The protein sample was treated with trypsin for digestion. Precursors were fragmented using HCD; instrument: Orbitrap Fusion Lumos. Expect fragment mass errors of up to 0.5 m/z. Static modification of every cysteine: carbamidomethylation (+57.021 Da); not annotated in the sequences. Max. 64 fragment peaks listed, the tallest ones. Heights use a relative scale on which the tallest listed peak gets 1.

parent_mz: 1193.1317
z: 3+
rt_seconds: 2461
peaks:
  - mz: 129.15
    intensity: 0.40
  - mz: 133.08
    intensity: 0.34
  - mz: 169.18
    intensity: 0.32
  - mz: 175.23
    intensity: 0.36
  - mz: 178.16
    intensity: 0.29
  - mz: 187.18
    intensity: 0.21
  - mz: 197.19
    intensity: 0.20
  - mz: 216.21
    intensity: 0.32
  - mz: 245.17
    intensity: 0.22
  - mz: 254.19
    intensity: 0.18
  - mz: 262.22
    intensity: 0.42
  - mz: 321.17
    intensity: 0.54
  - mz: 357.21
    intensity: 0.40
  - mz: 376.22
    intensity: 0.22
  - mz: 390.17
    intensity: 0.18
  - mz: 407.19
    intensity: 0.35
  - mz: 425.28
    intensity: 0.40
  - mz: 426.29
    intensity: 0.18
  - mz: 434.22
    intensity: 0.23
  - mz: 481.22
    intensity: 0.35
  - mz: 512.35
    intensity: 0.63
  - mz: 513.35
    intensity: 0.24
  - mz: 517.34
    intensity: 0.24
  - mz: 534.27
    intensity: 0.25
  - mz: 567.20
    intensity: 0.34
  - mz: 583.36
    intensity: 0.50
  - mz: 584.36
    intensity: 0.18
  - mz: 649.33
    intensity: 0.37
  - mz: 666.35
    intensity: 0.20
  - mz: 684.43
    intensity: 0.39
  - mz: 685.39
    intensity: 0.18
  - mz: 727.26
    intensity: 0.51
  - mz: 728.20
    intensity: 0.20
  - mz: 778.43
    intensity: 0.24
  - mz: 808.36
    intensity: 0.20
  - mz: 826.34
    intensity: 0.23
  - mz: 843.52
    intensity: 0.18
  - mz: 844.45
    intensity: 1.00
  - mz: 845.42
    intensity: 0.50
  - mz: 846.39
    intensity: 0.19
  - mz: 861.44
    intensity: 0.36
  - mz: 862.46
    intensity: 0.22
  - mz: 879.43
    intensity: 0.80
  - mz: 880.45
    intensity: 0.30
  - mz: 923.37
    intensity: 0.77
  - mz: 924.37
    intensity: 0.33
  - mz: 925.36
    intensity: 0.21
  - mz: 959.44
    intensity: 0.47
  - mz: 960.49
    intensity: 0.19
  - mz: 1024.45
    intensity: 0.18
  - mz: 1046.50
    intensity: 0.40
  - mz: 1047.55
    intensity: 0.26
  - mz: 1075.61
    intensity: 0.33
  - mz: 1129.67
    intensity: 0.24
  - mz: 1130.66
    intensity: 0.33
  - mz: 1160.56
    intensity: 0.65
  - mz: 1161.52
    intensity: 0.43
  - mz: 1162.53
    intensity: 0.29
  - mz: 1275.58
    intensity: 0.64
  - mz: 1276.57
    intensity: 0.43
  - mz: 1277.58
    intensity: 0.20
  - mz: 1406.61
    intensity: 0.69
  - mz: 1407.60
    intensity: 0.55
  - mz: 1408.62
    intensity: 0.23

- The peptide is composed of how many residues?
  The peptide is 31 residues long.

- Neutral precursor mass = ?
  With 1.00728 as the proton mass, (m/z − 1.00728) × 3 = 3576.373 Da.

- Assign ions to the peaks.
  175.23 (y1+ +R) | 262.22 (y2+ +S) | 425.28 (y3+ +Y) | 512.35 (y4+ +S) | 583.36 (y5+ +A) | 684.43 (y6+ +T) | 844.45 (y7+ +C) | 959.44 (y8+ +D) | 1046.50 (y9+ +S) | 1160.56 (y10+ +N) | 1275.58 (y11+ +D) | 1406.61 (y12+ +M) | 216.21 (b2+ +SK) | 376.22 (b3+ +C) | 534.27 (b5+ +SA) | 649.33 (b6+ +D) | 778.43 (b7+ +E) | 879.43 (b8+ +T) | 1075.61 (b10+ +PV) | 245.17 (y2-NH3+) | 666.35 (y6-H2O+) | 826.34 (y7-H2O+) | 517.34 (b5-NH3+) | 861.44 (b8-H2O+) | 513.35 (y4+ iso1) | 584.36 (y5+ iso1) | 685.39 (y6+ iso1) | 845.42 (y7+ iso1) | 862.46 (b8-H2O+ iso1) | 880.45 (b8+ iso1) | 960.49 (y8+ iso1) | 1047.55 (y9+ iso1) | 1161.52 (y10+ iso1) | 1276.57 (y11+ iso1) | 1407.60 (y12+ iso1)

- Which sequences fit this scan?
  {"SKCSADETPVCCCMDVGTIMDNSDCTASYSR": "99%"}

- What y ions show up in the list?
  y1, y2, y3, y4, y5, y6, y7, y8, y9, y10, y11 and y12.

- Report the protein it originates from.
  UPF0381 protein YfcZ (yfcZ, P0AD33), residues 2 to 32.